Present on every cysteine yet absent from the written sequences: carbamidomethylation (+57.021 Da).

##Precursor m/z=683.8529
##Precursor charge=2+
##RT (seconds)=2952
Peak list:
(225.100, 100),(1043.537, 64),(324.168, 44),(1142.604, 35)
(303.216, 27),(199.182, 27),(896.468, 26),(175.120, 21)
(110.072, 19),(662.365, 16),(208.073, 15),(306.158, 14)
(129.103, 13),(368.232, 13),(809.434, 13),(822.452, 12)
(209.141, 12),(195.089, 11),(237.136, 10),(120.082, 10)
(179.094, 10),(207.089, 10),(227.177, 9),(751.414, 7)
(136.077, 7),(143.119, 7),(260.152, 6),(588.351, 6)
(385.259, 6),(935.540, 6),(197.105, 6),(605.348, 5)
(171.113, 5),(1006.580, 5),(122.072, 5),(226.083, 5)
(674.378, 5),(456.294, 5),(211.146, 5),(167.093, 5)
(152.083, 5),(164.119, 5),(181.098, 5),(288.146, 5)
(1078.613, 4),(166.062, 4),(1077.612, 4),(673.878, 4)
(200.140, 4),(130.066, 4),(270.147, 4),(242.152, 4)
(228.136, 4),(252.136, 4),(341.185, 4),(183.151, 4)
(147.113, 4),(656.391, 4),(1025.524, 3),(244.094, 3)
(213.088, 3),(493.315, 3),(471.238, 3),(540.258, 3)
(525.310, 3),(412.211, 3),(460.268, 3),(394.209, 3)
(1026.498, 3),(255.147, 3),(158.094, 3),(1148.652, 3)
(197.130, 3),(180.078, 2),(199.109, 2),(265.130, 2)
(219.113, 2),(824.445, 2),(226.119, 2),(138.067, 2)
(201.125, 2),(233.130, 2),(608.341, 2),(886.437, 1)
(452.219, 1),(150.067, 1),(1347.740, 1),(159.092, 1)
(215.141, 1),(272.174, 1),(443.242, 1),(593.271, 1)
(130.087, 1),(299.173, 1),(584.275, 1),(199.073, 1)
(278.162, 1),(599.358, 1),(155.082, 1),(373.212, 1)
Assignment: SHVFSFGGYPLR
Conf.: secure
PTMs: none | Monoisotopic mass: 1365.6830 Da | Error: +6.1 ppm | Share of listed intensity explained: 57% | Neutral mass: 1365.691 Da
Labelled peaks: immonium H at 110.072; immonium F at 120.082; immonium Y at 136.077; y1-NH3 at 158.094; y1 at 175.120; internal PL-CO at 183.151; a2 at 197.105; b2-H2O at 207.089; internal HV-CO at 209.141; internal PL at 211.146; b2 at 225.100; internal HV at 237.136; b3-H2O at 306.158; b3 at 324.168; y3-NH3 at 368.232; y3 at 385.259; a4 at 443.242; b4 at 471.238; b10++ at 540.258; y5 at 605.348; y6 at 662.365; y7 at 809.434; y8 at 896.468; y9-H2O at 1025.524; y9 at 1043.537; y10 at 1142.604

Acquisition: Organism(s): Homo sapiens. Peptide fragmentation: HCD.